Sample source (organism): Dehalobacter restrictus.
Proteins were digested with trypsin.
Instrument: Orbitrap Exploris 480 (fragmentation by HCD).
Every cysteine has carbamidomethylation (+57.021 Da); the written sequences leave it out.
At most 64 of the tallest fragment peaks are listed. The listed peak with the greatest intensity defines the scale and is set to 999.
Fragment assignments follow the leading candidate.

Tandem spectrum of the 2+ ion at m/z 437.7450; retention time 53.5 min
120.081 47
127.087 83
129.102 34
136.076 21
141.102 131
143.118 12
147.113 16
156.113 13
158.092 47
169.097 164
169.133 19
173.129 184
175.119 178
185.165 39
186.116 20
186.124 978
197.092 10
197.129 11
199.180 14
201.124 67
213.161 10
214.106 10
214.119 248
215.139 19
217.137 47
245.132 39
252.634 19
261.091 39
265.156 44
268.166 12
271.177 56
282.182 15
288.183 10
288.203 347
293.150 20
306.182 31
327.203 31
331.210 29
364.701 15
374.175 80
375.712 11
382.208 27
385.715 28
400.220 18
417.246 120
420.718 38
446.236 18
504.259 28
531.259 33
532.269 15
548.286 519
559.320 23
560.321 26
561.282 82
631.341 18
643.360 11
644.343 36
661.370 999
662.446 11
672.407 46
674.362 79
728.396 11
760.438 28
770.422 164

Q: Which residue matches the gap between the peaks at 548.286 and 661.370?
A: The observed gap, 113.084, agrees with the residue mass of leucine or isoleucine (L/I), 113.084.

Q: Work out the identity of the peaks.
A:
* 175.119 = y1
* 288.203 = y2
* 417.246 = y3
* 548.286 = y4
* 661.370 = y5
* 760.438 = y6
* 214.119 = b2
* 327.203 = b3
* 158.092 = y1-NH3
* 271.177 = y2-NH3
* 400.220 = y3-NH3
* 531.259 = y4-NH3
* 643.360 = y5-H2O
* 644.343 = y5-NH3
* 197.092 = b2-NH3
* 186.124 = a2
* 185.165 = int VI-CO
* 213.161 = int VI
* 217.137 = int IM-CO
* 245.132 = int IM
* 261.091 = int ME
* 374.175 = int IME

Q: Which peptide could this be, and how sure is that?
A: NVIMEIR (prob. 99%)